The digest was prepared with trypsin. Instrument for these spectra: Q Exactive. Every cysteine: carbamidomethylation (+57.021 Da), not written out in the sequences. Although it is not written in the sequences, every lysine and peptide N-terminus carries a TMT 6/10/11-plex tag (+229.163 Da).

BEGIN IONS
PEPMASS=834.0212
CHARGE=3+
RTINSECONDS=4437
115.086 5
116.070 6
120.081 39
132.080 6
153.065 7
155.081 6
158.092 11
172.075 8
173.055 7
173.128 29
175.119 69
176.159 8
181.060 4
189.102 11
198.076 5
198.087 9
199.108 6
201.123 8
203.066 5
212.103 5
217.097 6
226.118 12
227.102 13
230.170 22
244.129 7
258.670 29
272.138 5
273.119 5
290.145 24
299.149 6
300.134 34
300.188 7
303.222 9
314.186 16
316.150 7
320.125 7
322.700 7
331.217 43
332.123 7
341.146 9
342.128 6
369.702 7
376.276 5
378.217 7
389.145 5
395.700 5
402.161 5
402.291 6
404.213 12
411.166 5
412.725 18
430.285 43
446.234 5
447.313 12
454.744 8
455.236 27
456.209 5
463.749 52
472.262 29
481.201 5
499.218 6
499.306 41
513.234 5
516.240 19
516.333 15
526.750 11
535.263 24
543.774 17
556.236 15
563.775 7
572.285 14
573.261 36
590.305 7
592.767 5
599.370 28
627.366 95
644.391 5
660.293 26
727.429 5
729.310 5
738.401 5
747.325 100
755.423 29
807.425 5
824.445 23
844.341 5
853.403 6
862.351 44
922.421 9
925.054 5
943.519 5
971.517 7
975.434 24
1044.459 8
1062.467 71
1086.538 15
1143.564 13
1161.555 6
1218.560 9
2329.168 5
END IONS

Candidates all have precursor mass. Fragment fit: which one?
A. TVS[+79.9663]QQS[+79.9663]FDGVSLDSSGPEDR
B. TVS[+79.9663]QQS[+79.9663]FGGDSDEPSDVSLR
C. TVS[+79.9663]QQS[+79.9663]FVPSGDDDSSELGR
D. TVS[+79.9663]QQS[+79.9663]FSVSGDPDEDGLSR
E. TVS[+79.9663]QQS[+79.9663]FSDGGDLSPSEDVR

Select A (TVS[+79.9663]QQS[+79.9663]FDGVSLDSSGPEDR).

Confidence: secure
Peak annotations:
747.33 → y7
627.37 → b4-H3PO4
1062.47 → y10
175.12 → y1
862.35 → y8
331.22 → b1
430.29 → b2
499.31 → b3-H3PO4
120.08 → F immonium
573.26 → y5
755.42 → b5-H3PO4
173.13 → internal-SL-CO
660.29 → y6
290.15 → y2
975.43 → y9
230.17 → tag ion
516.24 → y4
556.24 → y5-NH3
227.10 → internal-PE
226.12 → internal-GVS-H2O
158.09 → y1-NH3
303.22 → a1
922.42 → b6-H3PO4
1218.56 → y12
201.12 → internal-SL
1044.46 → y10-H2O
244.13 → internal-GVS
320.13 → internal-FDG
316.15 → internal-SLD
173.06 → internal-DG
155.08 → internal-GP
499.22 → y4-NH3
853.40 → b5
342.13 → internal-PED
402.29 → a2
199.11 → internal-PE-CO
272.14 → y2-H2O
844.34 → y8-H2O
203.07 → internal-DS
402.16 → y3-NH3
273.12 → y2-NH3
729.31 → y7-H2O